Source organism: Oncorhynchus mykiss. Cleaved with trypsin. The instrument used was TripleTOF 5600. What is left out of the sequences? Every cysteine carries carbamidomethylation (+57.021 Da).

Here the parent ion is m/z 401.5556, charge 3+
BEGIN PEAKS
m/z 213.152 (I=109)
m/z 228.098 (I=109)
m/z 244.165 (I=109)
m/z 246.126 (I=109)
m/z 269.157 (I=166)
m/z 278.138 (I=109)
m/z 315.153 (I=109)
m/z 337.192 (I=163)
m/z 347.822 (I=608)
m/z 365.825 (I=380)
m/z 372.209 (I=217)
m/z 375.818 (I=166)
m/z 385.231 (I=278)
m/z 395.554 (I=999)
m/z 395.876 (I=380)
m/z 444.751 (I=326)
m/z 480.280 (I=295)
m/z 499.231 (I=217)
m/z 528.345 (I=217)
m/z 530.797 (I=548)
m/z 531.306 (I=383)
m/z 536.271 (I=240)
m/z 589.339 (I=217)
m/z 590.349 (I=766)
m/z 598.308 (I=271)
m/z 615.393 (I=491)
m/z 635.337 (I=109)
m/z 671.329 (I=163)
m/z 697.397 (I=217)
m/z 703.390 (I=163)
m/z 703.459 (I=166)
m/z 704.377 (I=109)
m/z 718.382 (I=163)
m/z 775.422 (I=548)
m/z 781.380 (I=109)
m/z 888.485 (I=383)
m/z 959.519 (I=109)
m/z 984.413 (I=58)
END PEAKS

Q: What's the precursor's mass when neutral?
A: Neutral mass = 3 × (m/z − 1.00728) = 1201.645 Da.

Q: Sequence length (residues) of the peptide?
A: Residues: 12.

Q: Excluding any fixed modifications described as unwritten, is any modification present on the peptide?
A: None.

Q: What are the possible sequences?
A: AATAICSGVKPK
Estimated probability: 99%

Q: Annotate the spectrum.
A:
244.165,y2
528.345,y5
615.393,y6
775.422,y7
888.485,y8
444.751,y8(2+)
959.519,y9
480.280,y9(2+)
530.797,y10(2+)
395.554,precursor-H2O(3+)
395.876,precursor-NH3(3+)

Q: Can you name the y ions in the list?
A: y2, y5, y6, y7, y8, y9 and y10.

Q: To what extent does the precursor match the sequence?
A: The mass error is -3.3 ppm, as the calculated m/z is 401.5569.